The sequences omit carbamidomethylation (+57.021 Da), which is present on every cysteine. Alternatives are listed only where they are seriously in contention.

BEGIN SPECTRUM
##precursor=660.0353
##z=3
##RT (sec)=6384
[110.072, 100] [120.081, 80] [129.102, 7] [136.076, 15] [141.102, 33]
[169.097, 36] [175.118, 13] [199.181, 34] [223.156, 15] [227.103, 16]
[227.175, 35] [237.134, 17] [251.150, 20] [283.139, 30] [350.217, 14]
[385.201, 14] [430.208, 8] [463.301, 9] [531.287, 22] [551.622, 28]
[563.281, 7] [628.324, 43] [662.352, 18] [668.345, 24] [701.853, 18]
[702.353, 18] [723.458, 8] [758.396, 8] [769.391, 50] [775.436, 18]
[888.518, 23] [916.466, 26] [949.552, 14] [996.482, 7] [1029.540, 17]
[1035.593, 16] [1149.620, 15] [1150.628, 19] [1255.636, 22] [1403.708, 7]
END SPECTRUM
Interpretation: LLVHLFPELFTHENLR
Match confidence: 99%
Lower-ranked matches: none
Modified residues: none | Elemental formula: C94H144N24O23
Annotation: 110.072 (immonium H), 120.081 (immonium F), 175.118 (y1), 199.181 (a2), 223.156 (int. HL-CO), 227.103 (int. PE), 227.175 (b2), 237.134 (int. VH), 251.150 (int. HL), 350.217 (int. LVH), 385.201 (y6(2+)), 463.301 (b4), 531.287 (y4), 551.622 (y13(3+)), 628.324 (y10(2+)), 668.345 (y5), 701.853 (y11(2+)), 702.353 (y11(2+) iso1), 723.458 (b6), 758.396 (y12(2+)), 769.391 (y6), 916.466 (y7), 949.552 (b8), 1029.540 (y8), 1255.636 (y10)
Probable second peptide in the scan: PANFLIVDGMLK, charge 2, m/z 659.37; its peaks: 169.097 (b2), 283.139 (b3), 430.208 (b4), 563.281 (y5), 662.352 (y6), 775.436 (y7), 888.518 (y8), 1035.593 (y9)

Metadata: Species sampled: Homo sapiens. Sample conditions: material: cultured cells; method: SILAC triplex (light, medium, heavy), Q Exactive HCD DDA; mixed cell types: embryonic stem cells, embryonic stem cell-derived MSC, bone marrow-derived MSC; extract: nuclear protein fraction; fraction: 7. The protease used was trypsin. Fragmentation: HCD.